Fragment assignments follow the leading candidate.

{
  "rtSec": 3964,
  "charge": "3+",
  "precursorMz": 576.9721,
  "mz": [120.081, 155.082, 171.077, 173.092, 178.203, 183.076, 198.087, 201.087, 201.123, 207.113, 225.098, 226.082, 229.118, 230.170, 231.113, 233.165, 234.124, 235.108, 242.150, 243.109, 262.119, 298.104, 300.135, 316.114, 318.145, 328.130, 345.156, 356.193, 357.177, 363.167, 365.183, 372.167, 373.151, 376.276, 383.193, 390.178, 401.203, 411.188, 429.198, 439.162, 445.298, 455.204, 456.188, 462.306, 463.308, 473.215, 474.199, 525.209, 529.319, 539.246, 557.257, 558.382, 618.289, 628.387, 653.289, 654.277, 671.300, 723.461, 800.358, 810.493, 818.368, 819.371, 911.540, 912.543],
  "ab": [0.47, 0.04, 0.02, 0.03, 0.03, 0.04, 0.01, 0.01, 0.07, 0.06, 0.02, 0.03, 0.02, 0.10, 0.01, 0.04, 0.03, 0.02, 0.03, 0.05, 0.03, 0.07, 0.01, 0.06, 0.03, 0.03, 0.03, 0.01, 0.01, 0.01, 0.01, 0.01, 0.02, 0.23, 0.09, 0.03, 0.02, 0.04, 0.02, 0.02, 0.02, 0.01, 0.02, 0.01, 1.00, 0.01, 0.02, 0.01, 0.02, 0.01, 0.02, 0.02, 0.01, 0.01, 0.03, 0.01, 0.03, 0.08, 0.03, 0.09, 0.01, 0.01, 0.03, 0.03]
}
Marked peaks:
| m/z | ion |
|---|---|
| 120.081 | F immonium |
| 173.092 | a2 |
| 183.076 | b2-H2O |
| 201.087 | b2 |
| 201.123 | internal-IS |
| 207.113 | internal-SF-CO |
| 229.118 | internal-DI |
| 230.170 | intact tag |
| 234.124 | internal-NF-CO |
| 235.108 | internal-SF |
| 242.150 | internal-IQ |
| 243.109 | internal-QN |
| 262.119 | internal-NF |
| 298.104 | b3-H2O |
| 316.114 | b3 |
| 345.156 | internal-NFT-H2O |
| 356.193 | internal-IQN |
| 357.177 | internal-DIQ |
| 363.167 | internal-NFT |
| 376.276 | y1 |
| 390.178 | internal-QNF |
| 401.203 | a4 |
| 411.188 | b4-H2O |
| 429.198 | b4 |
| 445.298 | y2-H2O |
| 463.308 | y2 |
| 539.246 | b5-H2O |
| 557.257 | b5 |
| 558.382 | y3-H2O |
| 653.289 | b6-H2O |
| 654.277 | b6-NH3 |
| 671.300 | b6 |
| 723.461 | y4 |
| 800.358 | b7-H2O |
| 810.493 | y5 |
| 818.368 | b7 |
| 911.540 | y6 |
| 912.543 | y6 13C |
Candidate peptides:
  EADIQNFTSFISK(tmt) | very high
Elemental formula: C75[13C]4H122N17[15N]O25; Intensity explained: 84%; Cleavages seen: 10 of 12; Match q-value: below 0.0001; Source protein: Enoyl-CoA delta isomerase 1, mitochondrial (Eci1, P42125); Location: 258-270; Precursor neutral mass: 1727.894 Da; Residues the ladder does not order: E1-A2, F10-I11

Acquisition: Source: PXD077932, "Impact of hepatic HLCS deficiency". The analysed material came from Mus musculus. Experimental condition: run type: fraction series; material: liver; genotype: Hlcs floxed; time: 24 h fasted; tmt mix: eGFP-injected control and iCre-injected Hlcs liver knockout; fraction: 3. The digestion used trypsin. Acquisition details: instrument Orbitrap Fusion Lumos, fragmentation HCD.